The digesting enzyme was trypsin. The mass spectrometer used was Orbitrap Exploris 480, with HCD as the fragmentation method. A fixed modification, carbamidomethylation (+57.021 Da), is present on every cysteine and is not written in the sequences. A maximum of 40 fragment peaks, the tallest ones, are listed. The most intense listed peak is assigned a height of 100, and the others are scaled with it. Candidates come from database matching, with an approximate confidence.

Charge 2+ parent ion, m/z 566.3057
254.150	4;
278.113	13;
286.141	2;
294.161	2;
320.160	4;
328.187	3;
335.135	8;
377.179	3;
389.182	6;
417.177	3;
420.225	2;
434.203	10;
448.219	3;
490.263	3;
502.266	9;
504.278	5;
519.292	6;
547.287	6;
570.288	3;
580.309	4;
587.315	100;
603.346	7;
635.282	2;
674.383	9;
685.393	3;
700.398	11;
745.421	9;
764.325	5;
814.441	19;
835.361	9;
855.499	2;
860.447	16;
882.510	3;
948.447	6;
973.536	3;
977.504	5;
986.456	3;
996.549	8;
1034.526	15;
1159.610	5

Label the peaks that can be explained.
504.28: y4
603.35: y5
674.38: y6
745.42: y7
860.45: y8
973.54: y9
254.15: b3-H2O

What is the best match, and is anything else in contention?
- GTIDAAVESIR, 99%

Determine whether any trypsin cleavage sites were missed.
No site was missed.

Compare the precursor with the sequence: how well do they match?
We calculate m/z 566.3039, so the error is +3.3 ppm.

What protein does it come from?
Sigma-54 dependent DNA-binding reponse regulator Nla6 (nla6, Q1D552), residues 85 to 95.

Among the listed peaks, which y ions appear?
y4, y5, y6, y7, y8 and y9.